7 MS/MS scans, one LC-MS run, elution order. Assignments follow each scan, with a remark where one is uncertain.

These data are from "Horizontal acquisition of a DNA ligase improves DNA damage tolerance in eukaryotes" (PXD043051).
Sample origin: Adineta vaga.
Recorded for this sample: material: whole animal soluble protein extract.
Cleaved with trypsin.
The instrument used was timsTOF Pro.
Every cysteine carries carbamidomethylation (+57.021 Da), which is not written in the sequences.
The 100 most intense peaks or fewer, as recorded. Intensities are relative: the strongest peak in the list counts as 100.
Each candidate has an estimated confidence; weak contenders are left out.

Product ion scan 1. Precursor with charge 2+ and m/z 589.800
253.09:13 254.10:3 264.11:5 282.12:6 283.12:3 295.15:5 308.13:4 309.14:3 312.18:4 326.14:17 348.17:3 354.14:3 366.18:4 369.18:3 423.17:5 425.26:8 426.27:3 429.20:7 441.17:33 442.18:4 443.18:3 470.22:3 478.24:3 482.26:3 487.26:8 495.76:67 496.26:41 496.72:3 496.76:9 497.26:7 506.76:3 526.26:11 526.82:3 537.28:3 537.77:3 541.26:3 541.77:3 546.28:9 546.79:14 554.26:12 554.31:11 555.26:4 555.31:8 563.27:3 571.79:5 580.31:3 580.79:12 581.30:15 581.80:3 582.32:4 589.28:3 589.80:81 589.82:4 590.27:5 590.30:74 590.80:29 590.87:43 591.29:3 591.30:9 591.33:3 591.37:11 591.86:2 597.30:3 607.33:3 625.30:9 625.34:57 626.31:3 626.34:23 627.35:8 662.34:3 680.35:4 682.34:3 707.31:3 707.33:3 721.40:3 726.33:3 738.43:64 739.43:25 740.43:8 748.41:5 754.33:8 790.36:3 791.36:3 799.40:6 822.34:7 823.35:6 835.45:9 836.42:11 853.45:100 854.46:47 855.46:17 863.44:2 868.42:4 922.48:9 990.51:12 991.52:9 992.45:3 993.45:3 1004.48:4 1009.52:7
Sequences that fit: none found

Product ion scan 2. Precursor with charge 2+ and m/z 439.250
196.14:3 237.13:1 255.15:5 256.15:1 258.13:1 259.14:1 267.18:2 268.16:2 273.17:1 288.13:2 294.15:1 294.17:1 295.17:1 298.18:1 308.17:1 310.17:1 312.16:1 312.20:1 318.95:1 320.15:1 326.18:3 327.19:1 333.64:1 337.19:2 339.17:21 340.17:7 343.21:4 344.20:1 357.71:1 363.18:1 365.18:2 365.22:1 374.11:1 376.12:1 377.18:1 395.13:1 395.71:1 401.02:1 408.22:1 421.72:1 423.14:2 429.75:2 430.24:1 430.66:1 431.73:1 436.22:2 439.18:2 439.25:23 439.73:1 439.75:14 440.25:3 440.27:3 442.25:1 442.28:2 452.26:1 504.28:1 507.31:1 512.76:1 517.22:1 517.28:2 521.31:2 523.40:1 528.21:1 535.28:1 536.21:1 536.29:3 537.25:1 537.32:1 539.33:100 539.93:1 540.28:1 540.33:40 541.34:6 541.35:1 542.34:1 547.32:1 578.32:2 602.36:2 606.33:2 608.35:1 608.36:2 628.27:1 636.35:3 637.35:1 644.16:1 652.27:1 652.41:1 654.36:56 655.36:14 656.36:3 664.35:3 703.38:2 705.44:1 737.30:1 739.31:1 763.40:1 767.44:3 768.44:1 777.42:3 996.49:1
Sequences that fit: unassigned

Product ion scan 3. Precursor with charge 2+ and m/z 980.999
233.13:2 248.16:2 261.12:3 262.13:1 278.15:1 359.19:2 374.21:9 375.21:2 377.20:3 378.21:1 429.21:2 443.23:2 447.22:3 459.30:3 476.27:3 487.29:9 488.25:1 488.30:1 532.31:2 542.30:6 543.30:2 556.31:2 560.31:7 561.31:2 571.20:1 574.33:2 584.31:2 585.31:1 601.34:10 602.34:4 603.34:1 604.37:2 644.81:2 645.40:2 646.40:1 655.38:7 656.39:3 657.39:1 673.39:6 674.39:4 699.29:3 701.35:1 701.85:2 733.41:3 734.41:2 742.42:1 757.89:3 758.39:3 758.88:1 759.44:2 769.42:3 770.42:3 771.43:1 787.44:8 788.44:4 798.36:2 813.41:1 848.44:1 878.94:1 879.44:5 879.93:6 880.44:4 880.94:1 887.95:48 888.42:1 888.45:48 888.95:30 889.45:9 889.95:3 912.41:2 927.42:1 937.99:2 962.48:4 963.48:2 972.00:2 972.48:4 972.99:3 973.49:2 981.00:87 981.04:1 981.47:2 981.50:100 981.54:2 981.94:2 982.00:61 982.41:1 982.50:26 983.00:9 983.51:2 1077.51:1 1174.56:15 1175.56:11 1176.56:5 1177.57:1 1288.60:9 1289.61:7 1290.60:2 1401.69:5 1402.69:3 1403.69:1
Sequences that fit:
  SVPYLLNPDNDEKVETK (likely)
Peak labels:
| m/z | ion |
|---|---|
| 233.13 | int. PY-CO |
| 248.16 | y2 |
| 261.12 | int. PY |
| 262.13 | int. PY 13C |
| 359.19 | y3-H2O |
| 374.21 | int. PYL |
| 375.21 | int. PYL 13C |
| 377.20 | y3 |
| 378.21 | y3 13C |
| 429.21 | b4-H2O |
| 447.22 | b4 |
| 476.27 | y4 |
| 487.29 | int. PYLL |
| 488.30 | int. PYLL 13C |
| 532.31 | a5 |
| 542.30 | b5-H2O |
| 543.30 | b5-H2O 13C |
| 560.31 | b5 |
| 561.31 | b5 13C |
| 571.20 | int. PDNDE |
| 601.34 | int. PYLLN |
| 602.34 | int. PYLLN 13C |
| 604.37 | y5 |
| 644.81 | y11^2+ |
| 645.40 | a6 |
| 646.40 | a6 13C |
| 655.38 | b6-H2O |
| 656.39 | b6-H2O 13C |
| 657.39 | b6-H2O 13C2 |
| 673.39 | b6 |
| 674.39 | b6 13C |
| 699.29 | int. PDNDEK |
| 701.35 | y12^2+ |
| 701.85 | y12^2+ 13C |
| 733.41 | y6 |
| 734.41 | y6 13C |
| 757.89 | y13^2+ |
| 758.39 | y13^2+ 13C |
| 759.44 | a7 |
| 769.42 | b7-H2O |
| 770.42 | b7-NH3 |
| 787.44 | b7 |
| 788.44 | b7 13C |
| 848.44 | y7 |
| 878.94 | y15-H2O^2+ |
| 879.44 | y15-NH3^2+ |
| 879.93 | y15-NH3^2+ 13C |
| 880.44 | y15-NH3^2+ 13C2 |
| 880.94 | y15-NH3^2+ 13C3 |
| 887.95 | y15^2+ |
| 888.45 | y15^2+ 13C |
| 888.95 | y15^2+ 13C2 |
| 889.45 | y15^2+ 13C3 |
| 962.48 | y8 |
| 963.48 | y8 13C |
| 972.00 | prec-H2O^2+ |
| 972.48 | prec-NH3^2+ |
| 972.99 | prec-NH3^2+ 13C |
| 973.49 | prec-NH3^2+ 13C2 |
| 981.00 | prec^2+ |
| 981.50 | prec^2+ 13C |
| 982.00 | prec^2+ 13C2 |
| 982.50 | prec^2+ 13C3 |
| 1077.51 | y9 |
| 1174.56 | y10 |
| 1175.56 | y10 13C |
| 1176.56 | y10 13C2 |
| 1177.57 | y10 13C3 |
| 1288.60 | y11 |
| 1289.61 | y11 13C |
| 1290.60 | y11 13C2 |
| 1401.69 | y12 |
| 1402.69 | y12 13C |
| 1403.69 | y12 13C2 |

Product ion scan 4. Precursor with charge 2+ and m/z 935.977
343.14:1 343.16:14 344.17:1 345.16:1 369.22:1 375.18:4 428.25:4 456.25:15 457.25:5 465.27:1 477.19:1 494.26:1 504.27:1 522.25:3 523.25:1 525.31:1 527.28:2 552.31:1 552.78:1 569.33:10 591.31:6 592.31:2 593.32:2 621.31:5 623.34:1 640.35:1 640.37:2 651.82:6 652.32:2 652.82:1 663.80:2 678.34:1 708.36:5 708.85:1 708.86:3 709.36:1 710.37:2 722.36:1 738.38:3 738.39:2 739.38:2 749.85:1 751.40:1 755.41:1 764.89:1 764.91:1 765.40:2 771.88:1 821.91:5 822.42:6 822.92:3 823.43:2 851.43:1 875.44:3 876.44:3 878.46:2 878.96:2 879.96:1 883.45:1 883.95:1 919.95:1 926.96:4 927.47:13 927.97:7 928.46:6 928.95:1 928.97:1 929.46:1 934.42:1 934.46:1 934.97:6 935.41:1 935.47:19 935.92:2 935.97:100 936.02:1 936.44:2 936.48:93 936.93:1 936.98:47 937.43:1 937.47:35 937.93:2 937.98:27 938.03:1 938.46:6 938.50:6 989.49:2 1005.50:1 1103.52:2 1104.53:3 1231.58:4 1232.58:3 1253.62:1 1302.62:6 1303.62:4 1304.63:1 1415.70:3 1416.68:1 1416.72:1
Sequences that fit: not identified

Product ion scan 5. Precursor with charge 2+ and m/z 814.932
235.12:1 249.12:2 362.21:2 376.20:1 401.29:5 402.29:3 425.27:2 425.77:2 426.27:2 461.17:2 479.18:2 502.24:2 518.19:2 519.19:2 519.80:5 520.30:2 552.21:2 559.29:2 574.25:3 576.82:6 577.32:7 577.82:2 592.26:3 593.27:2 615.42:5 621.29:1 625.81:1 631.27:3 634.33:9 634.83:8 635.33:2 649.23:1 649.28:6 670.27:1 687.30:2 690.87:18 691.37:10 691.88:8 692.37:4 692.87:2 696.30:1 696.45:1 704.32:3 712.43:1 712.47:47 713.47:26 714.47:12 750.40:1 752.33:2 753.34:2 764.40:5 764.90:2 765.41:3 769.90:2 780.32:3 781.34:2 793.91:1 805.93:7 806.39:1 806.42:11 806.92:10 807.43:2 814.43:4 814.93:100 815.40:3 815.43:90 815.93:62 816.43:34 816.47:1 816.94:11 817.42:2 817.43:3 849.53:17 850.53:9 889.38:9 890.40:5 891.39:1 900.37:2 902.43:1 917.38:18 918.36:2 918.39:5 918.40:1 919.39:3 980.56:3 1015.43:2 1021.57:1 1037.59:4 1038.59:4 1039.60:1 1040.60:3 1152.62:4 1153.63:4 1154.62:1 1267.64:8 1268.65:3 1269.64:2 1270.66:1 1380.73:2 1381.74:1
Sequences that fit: no confident match

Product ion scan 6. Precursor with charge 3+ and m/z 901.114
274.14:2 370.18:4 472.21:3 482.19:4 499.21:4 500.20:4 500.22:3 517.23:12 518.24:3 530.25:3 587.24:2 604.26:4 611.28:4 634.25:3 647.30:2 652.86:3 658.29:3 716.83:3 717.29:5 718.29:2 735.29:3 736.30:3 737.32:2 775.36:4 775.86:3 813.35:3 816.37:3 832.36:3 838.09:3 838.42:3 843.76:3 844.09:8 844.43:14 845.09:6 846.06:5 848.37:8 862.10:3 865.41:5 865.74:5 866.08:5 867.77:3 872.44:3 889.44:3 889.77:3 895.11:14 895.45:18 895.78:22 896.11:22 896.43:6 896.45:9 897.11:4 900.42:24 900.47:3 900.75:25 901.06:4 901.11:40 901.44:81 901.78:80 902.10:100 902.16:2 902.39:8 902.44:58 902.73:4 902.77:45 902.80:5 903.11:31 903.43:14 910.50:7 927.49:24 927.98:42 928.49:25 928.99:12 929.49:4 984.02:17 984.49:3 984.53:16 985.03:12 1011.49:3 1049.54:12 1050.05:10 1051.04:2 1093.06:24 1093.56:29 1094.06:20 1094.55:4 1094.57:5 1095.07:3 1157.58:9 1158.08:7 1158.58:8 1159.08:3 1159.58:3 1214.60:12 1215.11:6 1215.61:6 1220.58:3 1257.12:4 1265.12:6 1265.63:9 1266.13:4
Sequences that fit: not identified

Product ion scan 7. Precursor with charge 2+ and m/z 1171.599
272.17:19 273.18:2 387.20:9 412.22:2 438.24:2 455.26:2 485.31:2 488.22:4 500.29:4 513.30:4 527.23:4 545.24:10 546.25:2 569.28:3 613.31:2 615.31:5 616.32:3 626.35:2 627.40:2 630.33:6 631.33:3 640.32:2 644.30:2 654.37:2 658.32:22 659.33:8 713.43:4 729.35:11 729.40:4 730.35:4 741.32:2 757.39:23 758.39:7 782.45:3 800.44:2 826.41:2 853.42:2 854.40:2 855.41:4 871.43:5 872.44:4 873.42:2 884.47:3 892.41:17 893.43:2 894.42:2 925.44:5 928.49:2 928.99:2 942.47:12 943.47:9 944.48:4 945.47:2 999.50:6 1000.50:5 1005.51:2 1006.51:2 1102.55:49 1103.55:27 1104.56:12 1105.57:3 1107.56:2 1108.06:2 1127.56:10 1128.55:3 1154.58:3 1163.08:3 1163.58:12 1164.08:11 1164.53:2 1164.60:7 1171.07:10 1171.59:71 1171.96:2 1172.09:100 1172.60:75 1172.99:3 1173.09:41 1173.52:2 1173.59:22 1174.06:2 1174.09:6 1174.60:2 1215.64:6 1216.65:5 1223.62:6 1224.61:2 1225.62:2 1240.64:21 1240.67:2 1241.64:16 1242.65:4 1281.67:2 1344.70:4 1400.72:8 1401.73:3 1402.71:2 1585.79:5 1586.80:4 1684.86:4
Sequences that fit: no reliable match